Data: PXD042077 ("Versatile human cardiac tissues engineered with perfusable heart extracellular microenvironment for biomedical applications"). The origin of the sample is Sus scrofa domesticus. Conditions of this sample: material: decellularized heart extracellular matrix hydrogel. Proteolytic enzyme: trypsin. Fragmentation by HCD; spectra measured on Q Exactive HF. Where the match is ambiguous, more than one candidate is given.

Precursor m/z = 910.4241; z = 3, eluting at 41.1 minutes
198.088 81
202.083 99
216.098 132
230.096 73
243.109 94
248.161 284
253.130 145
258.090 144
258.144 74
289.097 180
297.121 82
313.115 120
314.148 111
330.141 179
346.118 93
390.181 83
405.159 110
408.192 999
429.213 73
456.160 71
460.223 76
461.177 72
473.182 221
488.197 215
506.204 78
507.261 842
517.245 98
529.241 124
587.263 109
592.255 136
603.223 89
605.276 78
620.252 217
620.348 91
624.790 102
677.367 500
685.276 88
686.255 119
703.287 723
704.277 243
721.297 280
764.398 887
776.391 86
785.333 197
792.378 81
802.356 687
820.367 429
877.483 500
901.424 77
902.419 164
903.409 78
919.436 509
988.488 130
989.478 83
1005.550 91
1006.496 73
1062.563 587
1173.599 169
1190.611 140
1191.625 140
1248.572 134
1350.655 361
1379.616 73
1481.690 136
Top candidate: (cam)-TGPC(cam)FTVVSNQMC(cam)QGQLSGIVC(cam)TK
Match probability: 65%
Also possible: none found
Matched peaks: b2-H2O (198.088) | int. SN (202.083) | b2 (216.098) | int. PC(cam)-CO (230.096) | int. NQ (243.109) | y2 (248.161) | int. PC(cam) (258.090) | int. LSG (258.144) | int. C(cam)Q (289.097) | int. QGQ (314.148) | int. SNQ (330.141) | int. C(cam)QG (346.118) | y3-H2O (390.181) | int. PC(cam)F (405.159) | y3 (408.192) | int. VSNQ (429.213) | b4 (473.182) | int. PC(cam)FT (506.204) | y4 (507.261) | a5 (592.255) | int. PC(cam)FTV (605.276) | b5 (620.252) | y5 (620.348) | y6 (677.367) | b6-H2O (703.287) | b6 (721.297) | y7 (764.398) | a7 (792.378) | b7-H2O (802.356) | b7 (820.367) | y8 (877.483) | b8-H2O (901.424) | b8 (919.436) | y9 (1005.550) | y10 (1062.563) | y11-NH3 (1173.599) | y11 (1190.611) | b11 (1248.572) | y12 (1350.655) | b12 (1379.616) | y13 (1481.690)